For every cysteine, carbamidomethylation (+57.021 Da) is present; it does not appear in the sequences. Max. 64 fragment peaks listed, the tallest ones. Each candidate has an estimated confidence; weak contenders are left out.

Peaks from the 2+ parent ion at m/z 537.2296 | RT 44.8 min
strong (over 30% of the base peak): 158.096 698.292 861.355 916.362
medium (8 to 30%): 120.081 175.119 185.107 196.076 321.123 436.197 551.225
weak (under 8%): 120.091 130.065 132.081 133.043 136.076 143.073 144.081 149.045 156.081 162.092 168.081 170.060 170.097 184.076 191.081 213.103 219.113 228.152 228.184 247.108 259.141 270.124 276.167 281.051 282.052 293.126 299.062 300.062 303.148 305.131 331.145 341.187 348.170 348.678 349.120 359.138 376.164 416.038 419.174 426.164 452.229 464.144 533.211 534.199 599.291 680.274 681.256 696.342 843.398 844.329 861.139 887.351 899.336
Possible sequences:
- [+26.0157]-WYFDCTR [likely, 70%]
Neutral mass: 1072.445 Da
Assigned peaks: imm(F) = 120.081, imm(C(cam)) = 133.043, imm(Y) = 136.076, y1 = 175.119, a1 = 185.107, b1 = 213.103, y2-NH3 = 259.141, y2 = 276.167, a2 = 348.170, b2 = 376.164, y3-NH3 = 419.174, int(YFD) = 426.164, y3 = 436.197, y4-H2O = 533.211, y4-NH3 = 534.199, y4 = 551.225, y5 = 698.292, y6-NH3 = 844.329, y6 = 861.355, b6 = 899.336

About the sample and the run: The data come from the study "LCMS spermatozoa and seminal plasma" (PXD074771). In terms of species, the sample is from Equus caballus. Sample conditions: material: seminal plasma. Proteins were cut into peptides with trypsin. Fragmentation was carried out by HCD, with Q Exactive HF as the instrument.